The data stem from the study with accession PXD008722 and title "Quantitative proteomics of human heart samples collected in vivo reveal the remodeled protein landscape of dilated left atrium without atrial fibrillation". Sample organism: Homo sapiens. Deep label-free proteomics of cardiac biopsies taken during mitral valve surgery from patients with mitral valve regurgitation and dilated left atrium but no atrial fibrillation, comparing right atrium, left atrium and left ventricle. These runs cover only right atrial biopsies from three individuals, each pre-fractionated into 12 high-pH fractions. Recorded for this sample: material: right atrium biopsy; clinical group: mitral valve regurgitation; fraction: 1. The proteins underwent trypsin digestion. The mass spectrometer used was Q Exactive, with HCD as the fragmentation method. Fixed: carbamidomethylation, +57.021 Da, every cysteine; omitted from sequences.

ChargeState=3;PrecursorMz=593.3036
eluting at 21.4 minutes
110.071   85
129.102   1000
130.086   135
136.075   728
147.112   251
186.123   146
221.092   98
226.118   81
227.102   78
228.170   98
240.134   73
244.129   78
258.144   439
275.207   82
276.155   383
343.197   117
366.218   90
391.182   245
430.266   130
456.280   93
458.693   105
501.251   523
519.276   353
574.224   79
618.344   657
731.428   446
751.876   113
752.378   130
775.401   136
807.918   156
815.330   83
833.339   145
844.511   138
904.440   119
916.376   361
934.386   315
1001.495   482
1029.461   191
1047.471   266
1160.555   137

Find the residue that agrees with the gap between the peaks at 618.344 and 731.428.
With a residue mass of 113.084, leucine or isoleucine (L/I) matches the gap of 113.084.

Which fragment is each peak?
y1 = 147.112, y2 = 276.155, y3 = 391.182, y4 = 519.276, y5 = 618.344, y6 = 731.428, y6(2+) = 366.218, y7 = 844.511, y15(2+) = 807.918, b2 = 221.092, b5 = 574.224, b8 = 833.339, b9 = 934.386, b10 = 1047.471, b11 = 1160.555, b14(2+) = 751.876, y1-18 = 129.102, y1-17 = 130.086, y2-18 = 258.144, b8-18 = 815.330, b9-18 = 916.376, b9-18(2+) = 458.693, b10-18 = 1029.461, internal VK = 228.170, internal KD = 244.129, internal VKD = 343.197, internal IVKD = 456.280, H immonium = 110.071, Y immonium = 136.075, b14(2+) isotope = 752.378

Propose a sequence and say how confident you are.
1) YGTDHTSATLIVKDEK - almost certain